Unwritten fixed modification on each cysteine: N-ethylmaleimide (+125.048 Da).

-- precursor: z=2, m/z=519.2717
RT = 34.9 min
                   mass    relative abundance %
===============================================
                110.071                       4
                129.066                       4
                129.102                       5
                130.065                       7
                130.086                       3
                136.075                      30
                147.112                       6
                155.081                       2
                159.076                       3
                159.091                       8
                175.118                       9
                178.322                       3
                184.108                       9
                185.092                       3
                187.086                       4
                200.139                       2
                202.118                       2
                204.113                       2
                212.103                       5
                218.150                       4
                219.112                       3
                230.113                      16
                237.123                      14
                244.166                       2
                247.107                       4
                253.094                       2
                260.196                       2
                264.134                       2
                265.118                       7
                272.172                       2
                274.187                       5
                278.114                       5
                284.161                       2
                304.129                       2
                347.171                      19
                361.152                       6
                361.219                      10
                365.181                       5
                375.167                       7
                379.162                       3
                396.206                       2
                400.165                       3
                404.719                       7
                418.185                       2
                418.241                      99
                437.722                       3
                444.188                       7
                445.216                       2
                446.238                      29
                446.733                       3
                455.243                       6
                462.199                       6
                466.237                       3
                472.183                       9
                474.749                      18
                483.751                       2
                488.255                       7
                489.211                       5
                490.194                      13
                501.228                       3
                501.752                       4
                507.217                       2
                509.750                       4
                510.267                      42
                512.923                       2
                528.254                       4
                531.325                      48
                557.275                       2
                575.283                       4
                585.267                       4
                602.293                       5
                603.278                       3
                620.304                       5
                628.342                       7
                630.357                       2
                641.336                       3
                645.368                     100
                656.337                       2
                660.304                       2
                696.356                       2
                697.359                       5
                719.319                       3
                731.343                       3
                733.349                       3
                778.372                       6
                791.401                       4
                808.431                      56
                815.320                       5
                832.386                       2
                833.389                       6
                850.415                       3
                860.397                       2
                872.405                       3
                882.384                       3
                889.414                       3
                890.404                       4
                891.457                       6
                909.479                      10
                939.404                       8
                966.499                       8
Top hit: AGTYNLGSVR
Chance of being right: 0.99
Modified residues: none
Precursor neutral mass: 1036.529 Da
Order not fixed by the main ion series: none
Assignments:
129.066 → b2
136.075 → imm. Y
159.076 → internal GT
175.118 → y1
202.118 → a3
212.103 → b3-18
230.113 → b3
237.123 → internal TY-28
247.107 → internal TY-18
265.118 → internal TY
274.187 → y2
278.114 → internal YN
361.152 → internal TYN-18
361.219 → y3
375.167 → b4-18
379.162 → internal TYN
396.206 → y7-17(2+)
404.719 → y7(2+)
418.241 → y4
446.238 → y8-18(2+)
446.733 → y8-17(2+)
455.243 → y8(2+)
474.749 → y9-18(2+)
483.751 → y9(2+)
489.211 → b5-18
490.194 → b5-17
507.217 → b5
510.267 → prec-18(2+)
531.325 → y5
602.293 → b6-18
603.278 → b6-17
620.304 → b6
628.342 → y6-17
645.368 → y6
660.304 → b7-17
791.401 → y7-17
808.431 → y7
909.479 → y8
966.499 → y9

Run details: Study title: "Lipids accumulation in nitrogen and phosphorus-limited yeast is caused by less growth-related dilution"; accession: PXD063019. Organisms in this study: Yarrowia lipolytica and Rhodotorula toruloides. Digest: trypsin. For these spectra the fragmentation method was HCD.